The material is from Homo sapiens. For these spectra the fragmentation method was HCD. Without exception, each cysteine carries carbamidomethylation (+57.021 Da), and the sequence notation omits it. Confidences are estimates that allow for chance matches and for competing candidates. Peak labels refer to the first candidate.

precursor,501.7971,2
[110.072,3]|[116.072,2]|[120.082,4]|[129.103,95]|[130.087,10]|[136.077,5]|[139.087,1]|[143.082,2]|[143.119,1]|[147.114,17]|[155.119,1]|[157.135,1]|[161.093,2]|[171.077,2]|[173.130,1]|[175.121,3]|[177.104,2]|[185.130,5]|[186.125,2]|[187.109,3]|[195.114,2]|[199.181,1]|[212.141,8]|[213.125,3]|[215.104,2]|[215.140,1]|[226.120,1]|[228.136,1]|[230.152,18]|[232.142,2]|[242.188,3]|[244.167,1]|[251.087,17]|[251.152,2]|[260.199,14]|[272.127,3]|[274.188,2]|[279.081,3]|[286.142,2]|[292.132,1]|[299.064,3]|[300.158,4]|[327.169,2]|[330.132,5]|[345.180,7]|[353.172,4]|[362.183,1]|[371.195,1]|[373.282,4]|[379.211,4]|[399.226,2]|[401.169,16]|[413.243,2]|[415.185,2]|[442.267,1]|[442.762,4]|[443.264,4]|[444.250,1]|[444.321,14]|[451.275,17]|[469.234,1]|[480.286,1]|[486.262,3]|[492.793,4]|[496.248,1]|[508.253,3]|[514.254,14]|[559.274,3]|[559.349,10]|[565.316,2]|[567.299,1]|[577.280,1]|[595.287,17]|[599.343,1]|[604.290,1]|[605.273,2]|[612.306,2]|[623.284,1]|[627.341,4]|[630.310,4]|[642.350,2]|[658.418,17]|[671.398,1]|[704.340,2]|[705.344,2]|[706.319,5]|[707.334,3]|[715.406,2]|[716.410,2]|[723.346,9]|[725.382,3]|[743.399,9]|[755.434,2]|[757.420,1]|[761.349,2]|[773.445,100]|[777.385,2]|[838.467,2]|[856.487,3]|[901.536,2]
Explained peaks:
147.114: y1 +K
260.199: y2 +L
373.282: y3 +L
444.321: y4 +A
559.349: y5 +D
658.418: y6 +V
773.445: y7 +D
901.536: y8 +K
451.275: y8++
230.152: b2 +TK
345.180: b3 +D
444.250: b4 +V
559.274: b5 +D
630.310: b6 +A
743.399: b7 +L
856.487: b8 +L
129.103: y1-H2O
130.087: y1-NH3
242.188: y2-H2O
755.434: y7-H2O
442.267: y8-H2O++
442.762: y8-NH3++
212.141: b2-H2O
213.125: b2-NH3
327.169: b3-H2O
612.306: b6-H2O
725.382: b7-H2O
838.467: b8-H2O
715.406: a7
492.793: precursor-H2O++
157.135: int(AL-CO)
185.130: int(AL)
187.109: int(DV-CO)
215.104: int(DV)
286.142: int(VDA)
300.158: int(DAL)
330.132: int(DVD)
399.226: int(VDAL)
401.169: int(DVDA)
413.243: int(DALL)
443.264: y8-NH3++ M+1
Top hit: TKDVDALLK, probability 0.99
Mods: none
From protein: Transcriptional adapter 3 (TADA3, O75528)
Protein positions: 234-242
Observed mass: 1001.580 Da
Order not shown by the fragments: none